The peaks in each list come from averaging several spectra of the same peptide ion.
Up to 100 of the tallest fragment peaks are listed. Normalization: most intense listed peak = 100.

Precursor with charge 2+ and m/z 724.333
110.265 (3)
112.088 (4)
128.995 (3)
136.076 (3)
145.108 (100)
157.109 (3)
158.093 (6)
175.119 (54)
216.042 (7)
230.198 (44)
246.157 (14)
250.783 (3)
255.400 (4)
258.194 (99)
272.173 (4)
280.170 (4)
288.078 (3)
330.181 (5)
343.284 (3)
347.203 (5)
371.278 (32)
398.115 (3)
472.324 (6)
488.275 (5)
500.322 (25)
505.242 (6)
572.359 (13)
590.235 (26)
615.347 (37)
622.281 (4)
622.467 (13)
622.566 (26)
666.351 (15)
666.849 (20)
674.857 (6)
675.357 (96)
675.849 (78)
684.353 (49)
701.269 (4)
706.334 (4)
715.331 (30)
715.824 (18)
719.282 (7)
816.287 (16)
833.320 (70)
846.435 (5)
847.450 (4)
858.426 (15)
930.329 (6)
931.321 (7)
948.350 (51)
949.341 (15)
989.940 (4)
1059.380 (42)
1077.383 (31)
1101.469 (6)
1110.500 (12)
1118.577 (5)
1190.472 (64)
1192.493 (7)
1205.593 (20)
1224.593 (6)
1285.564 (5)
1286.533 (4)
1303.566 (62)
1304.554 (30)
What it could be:
1) [+144.1021]-IIEDNEY[+79.9663]TAR, uncertain
2) [+144.1021]-LIEDNEY[+79.9663]TAR, uncertain
Ion assignments (best match): Imm-R-NH3 112.088 | Imm-Y 136.076 | intact tag 145.108 | y1-H2O 157.109 | y1-NH3 158.093 | y1 175.119 | Imm-Y(ph) 216.042 | a1 230.198 | y2 246.157 | b1 258.194 | y3-NH3 330.181 | a2 343.284 | y3 347.203 | b2 371.278 | a3 472.324 | b3 500.322 | y4 590.235 | b4 615.347 | y5-H2O 701.269 | precursor-H2O²⁺ 715.331 | precursor-NH3²⁺ 715.824 | y5 719.282 | y6-NH3 816.287 | y6 833.320 | b6 858.426 | y7-H2O 930.329 | y7-NH3 931.321 | y7 948.350 | y7 isotope 949.341 | y8-H2O 1059.380 | y8 1077.383 | b7 1101.469 | y9 1190.472

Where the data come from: Material from Mus musculus was analysed. The spectra were recorded with HCD fragmentation.